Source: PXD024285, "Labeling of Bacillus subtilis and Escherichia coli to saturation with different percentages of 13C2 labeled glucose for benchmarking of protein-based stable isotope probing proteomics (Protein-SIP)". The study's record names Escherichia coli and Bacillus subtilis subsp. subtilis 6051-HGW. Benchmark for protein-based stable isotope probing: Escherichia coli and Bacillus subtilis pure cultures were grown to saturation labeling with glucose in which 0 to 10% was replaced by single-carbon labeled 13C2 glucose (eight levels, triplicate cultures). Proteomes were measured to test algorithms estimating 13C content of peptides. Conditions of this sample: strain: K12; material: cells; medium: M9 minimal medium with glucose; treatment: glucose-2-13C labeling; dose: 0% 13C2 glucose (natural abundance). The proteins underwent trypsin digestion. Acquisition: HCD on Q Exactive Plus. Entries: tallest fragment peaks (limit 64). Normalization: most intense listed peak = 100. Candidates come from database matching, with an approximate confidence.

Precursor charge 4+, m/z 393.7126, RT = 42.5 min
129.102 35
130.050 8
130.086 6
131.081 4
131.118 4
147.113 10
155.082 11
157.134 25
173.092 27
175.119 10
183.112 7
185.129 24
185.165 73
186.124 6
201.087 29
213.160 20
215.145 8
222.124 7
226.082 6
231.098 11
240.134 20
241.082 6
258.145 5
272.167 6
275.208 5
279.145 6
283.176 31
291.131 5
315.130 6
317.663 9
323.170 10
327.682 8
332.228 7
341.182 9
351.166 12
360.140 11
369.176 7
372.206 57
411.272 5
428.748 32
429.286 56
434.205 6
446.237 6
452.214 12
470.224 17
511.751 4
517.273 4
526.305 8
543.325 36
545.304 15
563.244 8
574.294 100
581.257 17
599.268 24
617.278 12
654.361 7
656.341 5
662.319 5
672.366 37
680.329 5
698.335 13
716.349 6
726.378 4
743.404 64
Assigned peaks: 129.10 y1-H2O, 130.09 y1-NH3, 147.11 y1, 155.08 internal-PG, 157.13 internal-IA-CO, 173.09 internal-AE-CO, 185.13 internal-IA, 185.17 internal-VI-CO, 186.12 internal-GK, 201.09 internal-AE, 213.16 internal-VI, 215.15 y4^2+, 231.10 internal-TE, 240.13 b2-H2O, 258.15 b2, 272.17 y5^2+, 275.21 y2, 283.18 internal-PGK, 315.13 internal-AEN, 327.68 y6-H2O^2+, 332.23 y3, 341.18 b3-H2O, 360.14 internal-TEE, 372.21 y7^2+, 411.27 y4-H2O, 428.75 y8^2+, 429.29 y4, 470.22 b4-H2O, 543.33 y5, 599.27 b5-H2O, 617.28 b5, 654.36 y6-H2O, 672.37 y6, 698.34 b6-H2O, 716.35 b6, 726.38 y7-NH3, 743.40 y7
Suggested sequence: EKTEEVIAENPGKK
How sure: 0.99
Modifications: none
Molecular formula: C67H114N18O25
Monoisotopic mass: 1570.8203 Da
Intensity explained: 72%
From protein: 6-phosphogluconate dehydrogenase, decarboxylating (gnd, P00350)
Protein positions: 37-50
Organism: Escherichia coli